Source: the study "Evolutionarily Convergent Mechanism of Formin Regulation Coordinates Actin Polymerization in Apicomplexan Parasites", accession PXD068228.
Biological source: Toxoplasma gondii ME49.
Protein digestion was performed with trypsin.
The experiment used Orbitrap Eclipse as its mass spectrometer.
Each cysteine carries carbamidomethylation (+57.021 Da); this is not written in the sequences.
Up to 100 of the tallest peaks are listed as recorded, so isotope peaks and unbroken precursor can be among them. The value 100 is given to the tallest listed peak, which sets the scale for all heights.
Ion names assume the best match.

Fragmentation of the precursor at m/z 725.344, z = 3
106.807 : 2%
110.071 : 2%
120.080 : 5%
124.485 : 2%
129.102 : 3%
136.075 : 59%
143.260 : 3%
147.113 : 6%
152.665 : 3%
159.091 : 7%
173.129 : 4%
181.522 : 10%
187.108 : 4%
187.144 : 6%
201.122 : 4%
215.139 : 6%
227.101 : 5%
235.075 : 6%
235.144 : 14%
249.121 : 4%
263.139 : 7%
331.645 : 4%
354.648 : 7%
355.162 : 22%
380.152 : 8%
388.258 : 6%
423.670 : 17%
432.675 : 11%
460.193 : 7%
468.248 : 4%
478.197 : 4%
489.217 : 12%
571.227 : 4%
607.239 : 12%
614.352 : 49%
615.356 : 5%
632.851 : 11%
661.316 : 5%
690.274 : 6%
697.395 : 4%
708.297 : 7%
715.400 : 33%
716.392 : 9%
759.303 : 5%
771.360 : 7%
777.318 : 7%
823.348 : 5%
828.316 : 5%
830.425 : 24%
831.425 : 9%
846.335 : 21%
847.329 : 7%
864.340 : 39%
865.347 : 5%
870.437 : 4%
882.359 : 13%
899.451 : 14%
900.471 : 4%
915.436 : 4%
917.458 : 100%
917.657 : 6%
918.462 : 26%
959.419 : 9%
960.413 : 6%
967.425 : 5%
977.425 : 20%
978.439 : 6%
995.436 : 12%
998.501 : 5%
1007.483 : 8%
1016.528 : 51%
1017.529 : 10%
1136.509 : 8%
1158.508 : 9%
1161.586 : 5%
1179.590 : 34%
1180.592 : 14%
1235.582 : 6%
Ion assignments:
y1-H2O 129.102
imm. Y 136.075
y1 147.113
internal SI-CO 173.129
internal SV 187.108
internal SI 201.122
internal PE 227.101
b2 235.075
internal YV-CO 235.144
internal YV 263.139
internal PEQ 355.162
y3 388.258
internal PEQI 468.248
b5 478.197
b6 607.239
y5 614.352
y5 isotope 615.356
b7-H2O 690.274
y6-H2O 697.395
y6 715.400
y7 830.425
y7 isotope 831.425
b9-H2O 864.340
b9-H2O isotope 865.347
b9 882.359
y8-H2O 899.451
y8 917.458
y8 isotope 918.462
b10-H2O 977.425
b10 995.436
y9 1016.528
y9 isotope 1017.529
b11 1158.508
y10-H2O 1161.586
y10 1179.590
y10 isotope 1180.592
Best hit: M[+15.9949]SGSVETSSIYVSDTPEQIK
Reliability: 99%
Close rivals: none
PTMs: oxidation on M1
Formula: C91H148N22O37S
Theoretical neutral mass: 2173.0096 Da
Source protein: Tryptophan--tRNA ligase, cytoplasmic (TGME49_288360, A0A125YPR4)
Neutral mass: 2173.010 Da